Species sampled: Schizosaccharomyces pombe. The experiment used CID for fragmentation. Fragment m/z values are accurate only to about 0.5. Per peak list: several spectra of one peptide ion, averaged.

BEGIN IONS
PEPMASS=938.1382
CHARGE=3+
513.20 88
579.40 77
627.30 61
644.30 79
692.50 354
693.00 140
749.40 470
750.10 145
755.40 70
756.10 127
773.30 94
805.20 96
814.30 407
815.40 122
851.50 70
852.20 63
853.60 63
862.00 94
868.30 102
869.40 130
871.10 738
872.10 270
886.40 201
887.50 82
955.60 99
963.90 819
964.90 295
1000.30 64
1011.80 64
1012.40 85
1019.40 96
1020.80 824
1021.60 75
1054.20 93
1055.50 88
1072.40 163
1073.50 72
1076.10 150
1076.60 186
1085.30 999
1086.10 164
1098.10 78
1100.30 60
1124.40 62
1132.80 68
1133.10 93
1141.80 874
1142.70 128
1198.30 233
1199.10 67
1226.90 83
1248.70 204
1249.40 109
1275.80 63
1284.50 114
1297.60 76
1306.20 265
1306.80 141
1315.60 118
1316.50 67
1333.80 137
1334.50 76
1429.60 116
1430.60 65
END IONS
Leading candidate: NSDTLLELWNENPESQKPVGSIDVK (confidence 0.99)
Elemental formula: C122H194N32O44
Backbone bonds with an ion: 16 of 24
Peaks accounted for:
513.20  b_5-18
579.40  y_11^2
627.30  b_6-17
644.30  b_6
692.50  y_13^2
749.40  y_14^2
773.30  b_7
814.30  y_8
815.40  y_8 iso1
862.00  y_16-18^2
868.30  b_8-18
869.40  b_8-17
871.10  y_16^2
886.40  b_8
887.50  b_8 iso1
963.90  y_17^2
1020.80  y_18^2
1055.50  b_9-17
1072.40  b_9
1073.50  b_9 iso1
1076.10  y_19-18^2
1085.30  y_19^2
1098.10  b_19^2
1141.80  y_20^2
1198.30  y_21^2
1226.90  b_22^2
1248.70  y_22^2
1284.50  b_23^2
1306.20  y_23^2
1315.60  b_11
1316.50  b_11 iso1
1333.80  b_24^2
1429.60  b_12
1430.60  b_12 iso1